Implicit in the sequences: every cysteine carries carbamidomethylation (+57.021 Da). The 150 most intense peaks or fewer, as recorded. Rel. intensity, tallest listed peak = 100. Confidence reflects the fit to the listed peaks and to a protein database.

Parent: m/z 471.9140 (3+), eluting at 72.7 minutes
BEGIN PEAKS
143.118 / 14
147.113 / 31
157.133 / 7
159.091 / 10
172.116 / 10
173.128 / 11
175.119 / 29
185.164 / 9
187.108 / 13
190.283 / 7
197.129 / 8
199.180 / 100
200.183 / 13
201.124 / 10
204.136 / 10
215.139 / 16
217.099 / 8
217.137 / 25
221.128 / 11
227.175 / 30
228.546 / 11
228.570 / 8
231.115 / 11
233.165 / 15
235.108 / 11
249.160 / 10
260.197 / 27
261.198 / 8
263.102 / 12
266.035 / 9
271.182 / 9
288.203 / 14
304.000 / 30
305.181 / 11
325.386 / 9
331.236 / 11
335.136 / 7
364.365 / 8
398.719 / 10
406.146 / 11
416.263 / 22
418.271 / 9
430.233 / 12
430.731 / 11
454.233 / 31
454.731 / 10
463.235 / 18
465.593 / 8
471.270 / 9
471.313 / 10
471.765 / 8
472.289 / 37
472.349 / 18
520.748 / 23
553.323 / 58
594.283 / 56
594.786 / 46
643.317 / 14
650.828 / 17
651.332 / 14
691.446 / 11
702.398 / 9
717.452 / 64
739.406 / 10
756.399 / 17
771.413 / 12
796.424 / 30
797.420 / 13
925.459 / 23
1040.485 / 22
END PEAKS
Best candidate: ILFDEGWHQIR
Posterior probability: 99%
Theoretical neutral mass: 1412.7201 Da
Explained intensity: 48%
From protein: Collagen alpha-1(XXI) chain (COL21A1, E1BHG5)
Position in protein: 343-353
Organism: Bos taurus
Neutral mass: 1412.720 Da
Ion assignments: 159.09 Imm-W, 175.12 y1, 199.18 a2, 200.18 a2 13C, 227.18 b2, 235.11 int. FD-28, 263.10 int. FD, 288.20 y2, 398.72 y6^2, 416.26 y3, 454.23 y7-18^2, 454.73 y7-18^2 13C, 463.24 y7^2, 520.75 y8^2, 553.32 y4, 594.28 y9^2, 594.79 y9^2 13C, 650.83 y10^2, 651.33 y10^2 13C, 739.41 y5, 796.42 y6, 925.46 y7, 1040.49 y8

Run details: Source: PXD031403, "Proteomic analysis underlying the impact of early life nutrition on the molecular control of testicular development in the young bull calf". The biological source of the sample is Bos taurus. Conditions of this sample: material: testes parenchyma. The sample was digested using trypsin. Instrument = Q Exactive; fragmentation = HCD.